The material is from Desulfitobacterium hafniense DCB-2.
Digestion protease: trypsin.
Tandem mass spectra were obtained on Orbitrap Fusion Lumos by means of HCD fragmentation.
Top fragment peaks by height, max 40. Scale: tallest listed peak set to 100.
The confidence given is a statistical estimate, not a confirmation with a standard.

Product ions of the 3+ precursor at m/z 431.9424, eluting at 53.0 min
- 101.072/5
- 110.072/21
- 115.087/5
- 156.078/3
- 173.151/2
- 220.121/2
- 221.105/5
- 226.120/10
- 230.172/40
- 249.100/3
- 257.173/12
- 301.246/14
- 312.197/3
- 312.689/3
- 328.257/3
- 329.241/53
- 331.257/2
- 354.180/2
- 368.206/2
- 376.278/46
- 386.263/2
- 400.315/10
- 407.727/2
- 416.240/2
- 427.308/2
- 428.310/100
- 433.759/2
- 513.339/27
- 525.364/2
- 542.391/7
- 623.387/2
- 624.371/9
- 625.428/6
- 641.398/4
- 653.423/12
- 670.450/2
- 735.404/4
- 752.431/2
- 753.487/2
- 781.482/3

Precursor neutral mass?
Evaluating 3 × (m/z − 1.00728) gives 1292.805 Da.

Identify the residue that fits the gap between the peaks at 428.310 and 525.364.
A gap of 97.054 fits proline (P), residue mass 97.053.

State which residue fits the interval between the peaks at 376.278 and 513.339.
Spacing 137.061 -> histidine (H), residue mass 137.059.

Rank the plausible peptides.
(+229.16)-VVPQQHK(+229.16) [99%]

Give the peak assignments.
immonium Q at 101.072, immonium H at 110.072, internal PQ at 226.120, intact tag at 230.172, y(2)^2 at 257.173, a(1) at 301.246, y(3)-17^2 at 312.689, b(1) at 329.241, internal PQQ at 354.180, y(1) at 376.278, a(2) at 400.315, b(2) at 428.310, y(5)^2 at 433.759, y(2) at 513.339, b(3) at 525.364, y(3)-18 at 623.387, y(3)-17 at 624.371, a(4) at 625.428, y(3) at 641.398, b(4) at 653.423, y(4)-17 at 752.431, a(5) at 753.487, b(5) at 781.482

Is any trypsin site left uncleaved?
None.

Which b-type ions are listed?
b1, b2, b3, b4 and b5.